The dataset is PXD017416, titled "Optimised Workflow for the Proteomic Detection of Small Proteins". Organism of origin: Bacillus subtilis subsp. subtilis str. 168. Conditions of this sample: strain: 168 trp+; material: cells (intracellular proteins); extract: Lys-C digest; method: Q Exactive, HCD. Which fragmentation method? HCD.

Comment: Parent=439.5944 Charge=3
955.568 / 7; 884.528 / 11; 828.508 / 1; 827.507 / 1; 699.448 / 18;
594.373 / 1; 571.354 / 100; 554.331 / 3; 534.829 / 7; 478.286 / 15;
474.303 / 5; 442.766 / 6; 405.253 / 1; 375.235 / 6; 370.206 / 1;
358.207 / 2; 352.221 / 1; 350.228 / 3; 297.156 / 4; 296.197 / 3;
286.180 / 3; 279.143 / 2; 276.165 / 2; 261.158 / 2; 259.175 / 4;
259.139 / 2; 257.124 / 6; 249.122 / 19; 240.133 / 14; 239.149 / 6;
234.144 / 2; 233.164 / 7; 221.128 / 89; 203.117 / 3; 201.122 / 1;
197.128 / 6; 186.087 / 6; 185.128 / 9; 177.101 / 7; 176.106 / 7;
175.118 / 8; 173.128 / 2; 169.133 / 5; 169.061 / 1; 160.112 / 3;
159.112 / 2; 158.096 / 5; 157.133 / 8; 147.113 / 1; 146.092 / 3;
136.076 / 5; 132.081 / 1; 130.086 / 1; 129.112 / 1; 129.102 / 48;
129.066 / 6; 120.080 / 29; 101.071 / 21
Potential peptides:
1) TFIAGQKPVVTR (confidence 0.99)
Calculated mass: 1315.7612 Da | Error: +0.1 ppm | Explained intensity: 78% | Cleavages seen: 10 of 11 | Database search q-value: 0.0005 | Species: Bacillus subtilis | Peptide ends: one end was not made by the enzyme
Assignments: {"y1": 175.118, "y2": 276.165, "y3": 375.235, "y4": 474.303, "y5": 571.354, "y5²⁺": 286.180, "y6": 699.448, "y6²⁺": 350.228, "y7": 827.507, "y8": 884.528, "y8²⁺": 442.766, "y9": 955.568, "y9²⁺": 478.286, "y10²⁺": 534.829, "b2": 249.122, "y2-NH3": 259.139, "y3-NH3": 358.207, "y5-NH3": 554.331, "y7-H2O²⁺": 405.253, "a2": 221.128, "internal-AG": 129.066, "internal-IA-CO": 157.133, "internal-PV-CO": 169.133, "internal-VT-CO": 173.128, "internal-IA": 185.128, "internal-GQ": 186.087, "internal-PV": 197.128, "internal-VT": 201.122, "internal-FI-CO": 233.164, "internal-AGQ": 257.124, "internal-FI": 261.158, "internal-PVV": 296.197, "internal-IAGQ": 370.206, "imm Q": 101.071, "imm F": 120.080, "imm R": 129.112}